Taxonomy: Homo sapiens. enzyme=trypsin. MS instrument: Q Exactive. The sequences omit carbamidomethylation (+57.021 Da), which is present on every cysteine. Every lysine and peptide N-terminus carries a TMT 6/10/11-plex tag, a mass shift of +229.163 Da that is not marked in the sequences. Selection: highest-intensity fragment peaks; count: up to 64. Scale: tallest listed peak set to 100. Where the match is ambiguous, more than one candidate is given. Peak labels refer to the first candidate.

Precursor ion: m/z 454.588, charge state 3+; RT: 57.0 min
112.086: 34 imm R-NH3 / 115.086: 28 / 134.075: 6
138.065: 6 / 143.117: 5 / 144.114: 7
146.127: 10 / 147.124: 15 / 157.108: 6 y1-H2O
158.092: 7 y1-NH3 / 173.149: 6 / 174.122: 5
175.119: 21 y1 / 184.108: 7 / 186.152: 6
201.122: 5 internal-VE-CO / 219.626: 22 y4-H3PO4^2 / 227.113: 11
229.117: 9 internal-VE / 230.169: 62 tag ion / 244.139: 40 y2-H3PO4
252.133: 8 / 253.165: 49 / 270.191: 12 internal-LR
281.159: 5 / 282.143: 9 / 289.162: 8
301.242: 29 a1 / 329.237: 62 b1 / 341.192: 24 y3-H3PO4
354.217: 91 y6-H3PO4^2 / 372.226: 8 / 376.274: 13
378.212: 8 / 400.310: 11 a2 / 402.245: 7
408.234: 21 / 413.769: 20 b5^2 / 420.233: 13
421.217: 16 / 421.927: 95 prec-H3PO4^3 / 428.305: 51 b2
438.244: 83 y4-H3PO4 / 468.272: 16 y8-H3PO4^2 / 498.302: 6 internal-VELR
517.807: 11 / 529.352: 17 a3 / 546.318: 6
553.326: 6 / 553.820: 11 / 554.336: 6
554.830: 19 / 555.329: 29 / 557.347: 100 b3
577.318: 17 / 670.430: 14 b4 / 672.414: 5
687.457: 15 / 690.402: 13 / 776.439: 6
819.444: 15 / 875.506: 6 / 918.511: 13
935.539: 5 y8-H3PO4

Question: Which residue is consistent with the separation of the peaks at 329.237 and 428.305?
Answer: Gap: 99.068 | Match: valine (V) | Residue mass: 99.068

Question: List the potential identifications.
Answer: VVELRPPS(+79.97)R, high

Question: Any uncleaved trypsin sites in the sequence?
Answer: No missed sites.

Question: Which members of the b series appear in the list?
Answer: b1, b2, b3, b4 and b5.